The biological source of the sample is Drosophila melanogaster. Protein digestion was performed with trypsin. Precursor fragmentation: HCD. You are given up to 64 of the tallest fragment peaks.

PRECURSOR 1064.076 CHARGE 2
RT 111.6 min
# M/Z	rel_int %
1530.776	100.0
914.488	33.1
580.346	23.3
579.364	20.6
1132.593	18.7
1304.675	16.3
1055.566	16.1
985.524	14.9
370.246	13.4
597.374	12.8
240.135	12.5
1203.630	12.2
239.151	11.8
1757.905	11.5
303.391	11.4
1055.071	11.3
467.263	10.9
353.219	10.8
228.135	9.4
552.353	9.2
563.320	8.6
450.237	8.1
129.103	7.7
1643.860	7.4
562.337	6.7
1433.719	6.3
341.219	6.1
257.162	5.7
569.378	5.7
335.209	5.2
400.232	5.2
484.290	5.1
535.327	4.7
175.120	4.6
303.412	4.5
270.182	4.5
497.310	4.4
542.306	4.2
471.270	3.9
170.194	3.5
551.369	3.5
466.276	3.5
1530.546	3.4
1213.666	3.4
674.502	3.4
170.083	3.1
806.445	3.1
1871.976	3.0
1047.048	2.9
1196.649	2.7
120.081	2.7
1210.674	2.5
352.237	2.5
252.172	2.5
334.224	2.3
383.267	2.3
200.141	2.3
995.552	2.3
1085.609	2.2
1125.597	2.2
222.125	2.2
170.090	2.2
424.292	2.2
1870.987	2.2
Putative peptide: QKLNLPETAFAPQFAAGPAR
Certainty: 0.99
Chemical formula: C97H151N27O27
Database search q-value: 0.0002
Protein: GM03767p (mRpL12, Q9VSR5)
Residues: 76-95
Taxon: Drosophila melanogaster
Fragment matches:
120.08  immonium F
175.12  y1
200.14  int(LN-CO)
228.14  int(LN)
239.15  b2-H2O
240.14  b2-NH3
257.16  b2
341.22  int(LNL)
352.24  b3-H2O
353.22  b3-NH3
370.25  b3
400.23  y4
466.28  b4-H2O
467.26  b4-NH3
471.27  y5
484.29  b4
542.31  y6
569.38  a5
579.36  b5-H2O
580.35  b5-NH3
597.37  b5
806.45  b7-NH3
914.49  y9
985.52  y10
995.55  b9
1055.07  p-H2O++
1055.57  p-NH3++
1125.60  b10-NH3
1132.59  y11
1203.63  y12
1213.67  b11
1304.68  y13
1433.72  y14
1530.78  y15
1643.86  y16
1757.91  y17
1870.99  y18
1871.98  y18 isotope